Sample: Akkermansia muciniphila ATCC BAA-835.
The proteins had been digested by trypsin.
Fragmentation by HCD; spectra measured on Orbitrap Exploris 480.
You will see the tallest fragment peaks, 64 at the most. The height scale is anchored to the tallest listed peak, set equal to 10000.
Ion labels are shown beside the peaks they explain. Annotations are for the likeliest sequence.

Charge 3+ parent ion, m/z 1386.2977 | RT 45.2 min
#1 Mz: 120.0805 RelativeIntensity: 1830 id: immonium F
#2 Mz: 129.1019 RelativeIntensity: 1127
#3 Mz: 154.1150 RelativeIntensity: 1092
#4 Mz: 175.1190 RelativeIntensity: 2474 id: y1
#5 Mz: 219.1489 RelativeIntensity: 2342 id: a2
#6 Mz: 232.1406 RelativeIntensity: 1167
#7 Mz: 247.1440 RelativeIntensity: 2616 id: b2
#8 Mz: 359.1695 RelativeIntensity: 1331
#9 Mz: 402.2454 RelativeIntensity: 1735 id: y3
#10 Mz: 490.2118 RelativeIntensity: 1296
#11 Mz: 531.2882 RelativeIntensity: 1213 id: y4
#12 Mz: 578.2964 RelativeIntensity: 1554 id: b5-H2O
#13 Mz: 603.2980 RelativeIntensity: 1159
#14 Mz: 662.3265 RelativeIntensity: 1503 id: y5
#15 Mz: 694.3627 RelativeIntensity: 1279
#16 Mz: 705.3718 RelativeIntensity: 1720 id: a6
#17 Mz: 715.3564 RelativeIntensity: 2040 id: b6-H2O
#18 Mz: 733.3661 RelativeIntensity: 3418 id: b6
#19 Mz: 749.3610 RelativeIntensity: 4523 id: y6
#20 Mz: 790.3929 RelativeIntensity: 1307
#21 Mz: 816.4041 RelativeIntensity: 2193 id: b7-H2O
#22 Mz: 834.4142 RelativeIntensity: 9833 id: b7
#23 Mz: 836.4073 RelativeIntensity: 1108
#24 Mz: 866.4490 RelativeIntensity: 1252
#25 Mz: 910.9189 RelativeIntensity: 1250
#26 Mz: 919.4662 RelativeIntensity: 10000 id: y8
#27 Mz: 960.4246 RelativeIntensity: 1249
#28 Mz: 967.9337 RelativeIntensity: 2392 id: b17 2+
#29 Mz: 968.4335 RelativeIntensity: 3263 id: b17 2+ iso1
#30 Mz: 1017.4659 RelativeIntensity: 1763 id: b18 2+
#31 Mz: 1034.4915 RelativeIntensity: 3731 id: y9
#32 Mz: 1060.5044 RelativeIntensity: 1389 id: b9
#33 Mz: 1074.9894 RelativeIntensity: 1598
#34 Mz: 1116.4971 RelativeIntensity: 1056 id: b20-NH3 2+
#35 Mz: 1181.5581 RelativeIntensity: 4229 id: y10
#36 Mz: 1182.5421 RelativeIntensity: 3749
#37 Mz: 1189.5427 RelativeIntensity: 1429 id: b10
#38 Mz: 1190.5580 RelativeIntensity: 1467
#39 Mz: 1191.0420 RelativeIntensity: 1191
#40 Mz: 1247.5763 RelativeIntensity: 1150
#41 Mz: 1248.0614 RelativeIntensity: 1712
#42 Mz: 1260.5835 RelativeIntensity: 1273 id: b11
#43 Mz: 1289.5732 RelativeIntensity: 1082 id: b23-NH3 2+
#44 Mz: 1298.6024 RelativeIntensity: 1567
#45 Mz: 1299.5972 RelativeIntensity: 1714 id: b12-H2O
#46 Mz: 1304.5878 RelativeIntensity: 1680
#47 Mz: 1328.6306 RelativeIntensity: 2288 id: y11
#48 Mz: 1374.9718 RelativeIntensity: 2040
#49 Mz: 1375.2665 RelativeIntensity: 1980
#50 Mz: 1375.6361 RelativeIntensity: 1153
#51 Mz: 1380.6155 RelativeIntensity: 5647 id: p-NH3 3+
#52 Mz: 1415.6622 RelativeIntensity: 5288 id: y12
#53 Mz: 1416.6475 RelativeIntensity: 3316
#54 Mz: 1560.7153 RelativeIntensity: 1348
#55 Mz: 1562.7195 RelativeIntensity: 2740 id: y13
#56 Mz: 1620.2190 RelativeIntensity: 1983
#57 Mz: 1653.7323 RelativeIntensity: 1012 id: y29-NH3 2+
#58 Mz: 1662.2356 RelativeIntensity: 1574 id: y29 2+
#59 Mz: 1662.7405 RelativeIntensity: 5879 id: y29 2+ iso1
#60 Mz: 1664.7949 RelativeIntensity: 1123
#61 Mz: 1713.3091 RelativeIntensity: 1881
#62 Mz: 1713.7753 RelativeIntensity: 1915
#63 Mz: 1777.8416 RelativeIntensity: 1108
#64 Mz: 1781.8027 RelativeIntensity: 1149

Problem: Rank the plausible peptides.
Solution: FVFTTHTPEEAGNEKMDVNTMNTFSFFDGLSMEQVR (confidence 99%)

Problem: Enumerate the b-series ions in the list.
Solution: b2, b6, b7, b9, b10, b11, b17 and b18.